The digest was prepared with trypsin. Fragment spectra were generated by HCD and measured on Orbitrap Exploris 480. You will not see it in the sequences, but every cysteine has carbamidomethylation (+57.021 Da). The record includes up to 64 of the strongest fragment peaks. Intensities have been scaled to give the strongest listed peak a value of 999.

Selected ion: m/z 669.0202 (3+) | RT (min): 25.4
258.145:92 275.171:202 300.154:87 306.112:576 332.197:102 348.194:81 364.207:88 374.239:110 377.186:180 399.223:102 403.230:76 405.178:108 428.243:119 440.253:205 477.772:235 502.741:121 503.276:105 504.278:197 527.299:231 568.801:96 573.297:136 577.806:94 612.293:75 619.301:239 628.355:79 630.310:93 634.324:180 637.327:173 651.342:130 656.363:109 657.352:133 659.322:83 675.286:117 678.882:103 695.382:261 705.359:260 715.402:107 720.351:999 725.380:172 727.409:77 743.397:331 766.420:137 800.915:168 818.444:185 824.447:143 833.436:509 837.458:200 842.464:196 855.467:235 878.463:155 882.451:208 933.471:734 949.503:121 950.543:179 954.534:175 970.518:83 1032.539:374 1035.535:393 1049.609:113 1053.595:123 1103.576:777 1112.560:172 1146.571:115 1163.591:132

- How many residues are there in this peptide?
  19 residues long.

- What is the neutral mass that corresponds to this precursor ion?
  Multiplying (m/z − 1.00728) by 3 gives a neutral mass of 2004.039 Da.

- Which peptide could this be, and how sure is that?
  EKSVGELVQTTITDTAGQK, very high

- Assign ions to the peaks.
  * 258.145 = b2
* 275.171 = y2
* 300.154 = internal-GEL
* 399.223 = internal-VGEL
* 403.230 = y4
* 504.278 = y5
* 573.297 = y11-H2O++
* 577.806 = b11-H2O++
* 612.293 = b6-H2O
* 619.301 = y6
* 630.310 = b6
* 715.402 = a7
* 720.351 = y7
* 725.380 = b7-H2O
* 743.397 = b7
* 824.447 = b8-H2O
* 833.436 = y8
* 842.464 = b8
* 970.518 = b9
* 1035.535 = y10
* 1146.571 = y11-NH3
* 1163.591 = y11
Probably co-isolated: SM(ox)AVDLAMEVAGK (2+, m/z 669.32): b3 306.112, y4 374.239, b4 405.178, y6 634.324, y7 705.359, y8 818.444, y9 933.471, y10 1032.539, y11 1103.576